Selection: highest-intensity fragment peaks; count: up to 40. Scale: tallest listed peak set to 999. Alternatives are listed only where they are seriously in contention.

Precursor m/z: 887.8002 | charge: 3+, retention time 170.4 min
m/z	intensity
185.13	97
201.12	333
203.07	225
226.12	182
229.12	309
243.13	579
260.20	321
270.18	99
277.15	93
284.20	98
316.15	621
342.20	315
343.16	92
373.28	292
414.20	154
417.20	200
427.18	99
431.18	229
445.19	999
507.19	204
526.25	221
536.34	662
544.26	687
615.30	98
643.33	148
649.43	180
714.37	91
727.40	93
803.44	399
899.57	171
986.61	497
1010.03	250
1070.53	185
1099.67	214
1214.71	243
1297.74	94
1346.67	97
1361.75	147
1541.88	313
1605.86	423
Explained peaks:
m/z 260.20: y2 +LK
m/z 373.28: y3 +L
m/z 536.34: y4 +Y
m/z 649.43: y5 +I
m/z 899.57: y7 +HL
m/z 986.61: y8 +S
m/z 1099.67: y9 +I
m/z 1214.71: y10 +D
m/z 1361.75: y11 +M[Oxidation]
m/z 1605.86: y13 +PF
m/z 803.44: y13^2
m/z 1010.03: y17^2
m/z 203.07: b2 +SD
m/z 316.15: b3 +I
m/z 445.19: b4 +E
m/z 544.26: b5 +V
m/z 643.33: b6 +V
m/z 714.37: b7 +A
m/z 1297.74: y11-CH4SO
m/z 427.18: b4-H2O
m/z 526.25: b5-H2O
m/z 417.20: a4
m/z 185.13: internal AI
m/z 201.12: internal IS
m/z 229.12: internal DI
m/z 243.13: internal IE
m/z 270.18: internal VVA
m/z 277.15: internal IY
m/z 284.20: internal VAI
m/z 342.20: internal IEV
m/z 343.16: internal IND
m/z 414.20: internal AIND
m/z 507.19: internal DPFM[Oxidation]
Interpretation: SDIEVVAINDPFM[Oxidation]DISHLIYLLK
Confidence: very strong, 99%
Intensity explained: 89% | Protein: Glyceraldehyde-3-phosphate dehydrogenase (PBANKA_1326400, A0A509AQ04) | Position in protein: 26-48 | Observed mass: 2660.379 Da | Order taken from the database: S1-D2, I8-D10, P11-F12, H17-L18, L22-K23

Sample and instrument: Peptides were produced with trypsin as the protease. The measurements were made on Q Exactive Plus.